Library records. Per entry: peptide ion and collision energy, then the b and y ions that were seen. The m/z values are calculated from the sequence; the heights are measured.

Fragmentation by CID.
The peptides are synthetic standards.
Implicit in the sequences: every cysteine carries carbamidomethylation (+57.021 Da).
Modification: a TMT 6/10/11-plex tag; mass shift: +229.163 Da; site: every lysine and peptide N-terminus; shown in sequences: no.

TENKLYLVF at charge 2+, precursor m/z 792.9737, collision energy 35
1. 1254.729 (1) y8
2. 1207.709 (2) b6
3. 1125.687 (3) y7
4. 1044.645 (2) b5
5. 931.561 (1) b4
6. 710.434 (64) b8++
7. 660.900 (100) b7++
8. 627.868 (4) y8++
9. 604.358 (53) b6++
10. 541.302 (1) y4
11. 522.826 (14) b5++
12. 466.284 (5) b4++
13. 460.260 (3) b2

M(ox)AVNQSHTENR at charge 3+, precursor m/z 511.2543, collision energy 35
1. 876.445 (25) b6
2. 789.413 (12) b5
3. 743.343 (38) y6
4. 679.322 (25) b10++
5. 656.311 (38) y5
6. 622.301 (88) b9++
7. 547.311 (38) b3
8. 519.252 (50) y4
9. 493.226 (100) y8++
10. 448.243 (12) b2
11. 418.204 (12) y3
12. 372.175 (50) y6++
13. 328.659 (25) y5++
14. 289.162 (62) y2
15. 260.130 (25) y4++

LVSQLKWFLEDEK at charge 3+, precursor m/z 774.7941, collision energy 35
1. 1460.903 (3) b8
2. 1313.835 (3) b7
3. 1195.620 (36) y7
4. 1127.755 (4) b6
5. 1009.540 (38) y6
6. 990.564 (40) y12++
7. 974.053 (40) b12++
8. 941.030 (61) y11++
9. 909.532 (100) b11++
10. 897.514 (11) y10++
11. 862.472 (43) y5
12. 852.018 (64) b10++
13. 833.484 (15) y9++
14. 787.497 (36) b9++
15. 749.388 (33) y4
16. 730.955 (72) b8++
17. 657.413 (89) b4
18. 620.345 (32) y3
19. 564.381 (85) b6++
20. 529.355 (7) b3
21. 505.318 (88) y2
22. 442.323 (19) b2
23. 376.276 (26) y1
24. 375.198 (1) y4++
25. 343.254 (25) b1

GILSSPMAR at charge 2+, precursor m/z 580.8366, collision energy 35
1. 986.554 (70) b8
2. 915.517 (70) b7
3. 874.482 (23) y8
4. 784.477 (7) b6
5. 761.397 (95) y7
6. 687.424 (100) b5
7. 648.313 (56) y6
8. 600.392 (40) b4
9. 561.281 (77) y5
10. 513.360 (58) b3
11. 474.249 (30) y4
12. 437.744 (2) y8++
13. 400.276 (70) b2
14. 377.197 (9) y3
15. 287.192 (39) b1
16. 246.156 (3) y2
17. 175.119 (23) y1

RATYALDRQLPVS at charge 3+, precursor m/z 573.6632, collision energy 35
1. 807.470 (47) b12++
2. 709.409 (100) b10++
3. 699.415 (100) y6
4. 652.867 (13) b9++
5. 558.356 (40) b3
6. 543.314 (13) y5
7. 510.787 (67) b7++
8. 499.785 (73) y9++
9. 464.267 (27) y8++
10. 457.308 (7) b2
11. 453.274 (7) b6++
12. 302.171 (13) y3